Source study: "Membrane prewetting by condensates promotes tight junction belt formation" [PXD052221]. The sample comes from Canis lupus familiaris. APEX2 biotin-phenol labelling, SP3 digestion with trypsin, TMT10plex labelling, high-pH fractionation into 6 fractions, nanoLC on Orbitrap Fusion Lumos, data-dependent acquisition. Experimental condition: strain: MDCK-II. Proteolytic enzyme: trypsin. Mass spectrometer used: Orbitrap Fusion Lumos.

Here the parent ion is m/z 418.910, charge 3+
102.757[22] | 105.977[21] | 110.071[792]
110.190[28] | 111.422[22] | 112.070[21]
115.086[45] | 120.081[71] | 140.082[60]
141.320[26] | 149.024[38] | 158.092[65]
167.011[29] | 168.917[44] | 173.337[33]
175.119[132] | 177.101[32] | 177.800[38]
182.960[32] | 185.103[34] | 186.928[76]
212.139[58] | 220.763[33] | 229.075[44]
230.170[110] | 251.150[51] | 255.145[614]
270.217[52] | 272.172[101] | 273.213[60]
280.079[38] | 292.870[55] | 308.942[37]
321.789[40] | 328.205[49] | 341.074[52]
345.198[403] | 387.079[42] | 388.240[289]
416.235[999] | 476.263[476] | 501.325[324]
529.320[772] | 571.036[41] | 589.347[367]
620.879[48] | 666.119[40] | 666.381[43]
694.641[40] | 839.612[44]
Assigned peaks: 175.119 = y1 +R, 272.172 = y2 +P, 476.263 = y4 +GF, 589.347 = y5 +L, 345.198 = b1 +[TMT6plex]-D, 416.235 = b2 +A, 529.320 = b3 +L, 666.381 = b4 +H, 158.092 = y1-NH3, 255.145 = y2-NH3, 388.240 = a2, 501.325 = a3, 251.150 = int LH, 110.071 = immonium H, 120.081 = immonium F, 230.170 = whole tag
Peptide candidates:
  [TMT6plex]-DALHLGFPR	99%
Observed mass: 1253.708 Da
Order not fixed by the main ion series: G6-F7